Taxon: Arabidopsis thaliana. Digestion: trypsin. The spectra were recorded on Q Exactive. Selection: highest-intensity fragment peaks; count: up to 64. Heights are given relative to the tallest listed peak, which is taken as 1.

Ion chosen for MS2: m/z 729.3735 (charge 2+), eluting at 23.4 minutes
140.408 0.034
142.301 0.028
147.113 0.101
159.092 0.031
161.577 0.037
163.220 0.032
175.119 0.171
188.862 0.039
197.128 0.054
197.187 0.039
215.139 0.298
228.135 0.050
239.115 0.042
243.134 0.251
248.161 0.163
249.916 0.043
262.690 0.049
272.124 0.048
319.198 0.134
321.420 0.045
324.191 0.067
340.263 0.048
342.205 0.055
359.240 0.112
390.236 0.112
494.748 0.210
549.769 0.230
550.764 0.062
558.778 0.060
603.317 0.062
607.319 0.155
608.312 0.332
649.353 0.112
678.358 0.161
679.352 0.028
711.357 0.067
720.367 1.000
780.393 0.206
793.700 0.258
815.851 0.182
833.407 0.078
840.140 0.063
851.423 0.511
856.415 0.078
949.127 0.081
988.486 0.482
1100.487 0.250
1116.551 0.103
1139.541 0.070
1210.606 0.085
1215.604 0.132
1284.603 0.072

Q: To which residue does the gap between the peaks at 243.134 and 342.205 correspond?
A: The step is 99.071; valine (V) has residue mass 99.068 and matches it.

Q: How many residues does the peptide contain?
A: The peptide has 14 residues.

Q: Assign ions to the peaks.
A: 147.113 [y1 +K], 248.161 [y2 +T], 319.198 [y3 +A], 390.236 [y4 +A], 649.353 [y7 +TSA], 780.393 [y8 +M], 851.423 [y9 +A], 988.486 [y10 +H], 494.748 [y10^2], 1116.551 [y11 +Q], 558.778 [y11^2], 1215.604 [y12 +V], 608.312 [y12^2], 243.134 [b2 +EI], 342.205 [b3 +V], 607.319 [b5 +QH], 678.358 [b6 +A], 1139.541 [b11], 549.769 [y11-H2O^2], 324.191 [b3-H2O], 215.139 [a2], 720.367 [p-H2O^2], 228.135 [internal-VQ]

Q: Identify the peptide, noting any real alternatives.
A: EIVQHAMTSAAATK
How sure: almost certain
Likely interfering peptide: EVINREDEDIAR [z=2] - 175.119 [y1], 359.240 [y3], 856.415 [b7], 1100.487 [b9], 1284.603 [b11]